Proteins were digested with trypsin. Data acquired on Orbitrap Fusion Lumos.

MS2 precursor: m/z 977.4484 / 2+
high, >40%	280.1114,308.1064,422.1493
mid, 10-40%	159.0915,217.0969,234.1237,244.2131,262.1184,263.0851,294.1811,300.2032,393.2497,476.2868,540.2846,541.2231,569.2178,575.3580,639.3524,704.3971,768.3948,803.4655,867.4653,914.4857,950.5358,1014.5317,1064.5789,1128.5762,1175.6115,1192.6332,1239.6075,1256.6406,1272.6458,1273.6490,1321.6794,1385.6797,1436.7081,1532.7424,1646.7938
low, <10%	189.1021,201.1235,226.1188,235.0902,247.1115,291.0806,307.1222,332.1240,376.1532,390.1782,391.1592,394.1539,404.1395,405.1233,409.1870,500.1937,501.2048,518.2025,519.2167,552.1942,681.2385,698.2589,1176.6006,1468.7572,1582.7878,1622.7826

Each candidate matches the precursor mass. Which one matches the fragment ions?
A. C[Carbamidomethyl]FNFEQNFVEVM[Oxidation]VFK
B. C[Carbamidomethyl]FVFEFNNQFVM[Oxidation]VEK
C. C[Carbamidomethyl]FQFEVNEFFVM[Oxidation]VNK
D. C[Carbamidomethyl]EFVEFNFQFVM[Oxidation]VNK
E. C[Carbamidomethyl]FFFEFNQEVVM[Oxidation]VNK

Answer: A, C[Carbamidomethyl]FNFEQNFVEVM[Oxidation]VFK.

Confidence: confident, 99%
Marked peaks:
m/z 294.18: y2
m/z 393.25: y3
m/z 540.28: y4
m/z 639.35: y5
m/z 768.39: y6
m/z 867.47: y7
m/z 1014.53: y8
m/z 1128.58: y9
m/z 1256.64: y10
m/z 1385.68: y11
m/z 1532.74: y12
m/z 1646.79: y13
m/z 308.11: b2
m/z 422.15: b3
m/z 569.22: b4
m/z 698.26: b5
m/z 476.29: y4-CH4SO
m/z 575.36: y5-CH4SO
m/z 704.40: y6-CH4SO
m/z 803.47: y7-CH4SO
m/z 950.54: y8-CH4SO
m/z 1064.58: y9-CH4SO
m/z 1192.63: y10-CH4SO
m/z 1239.61: y10-NH3
m/z 1321.68: y11-CH4SO
m/z 1582.79: y13-CH4SO
m/z 404.14: b3-H2O
m/z 405.12: b3-NH3
m/z 552.19: b4-NH3
m/z 681.24: b5-NH3
m/z 280.11: a2
m/z 394.15: a3
m/z 541.22: a4
m/z 234.12: internal-FN-CO
m/z 247.11: internal-VM[Oxidation]
m/z 262.12: internal-FN
m/z 376.15: internal-EVM[Oxidation]
m/z 390.18: internal-QNF
m/z 391.16: internal-NFE
m/z 409.19: internal-FNF
m/z 519.22: internal-NFEQ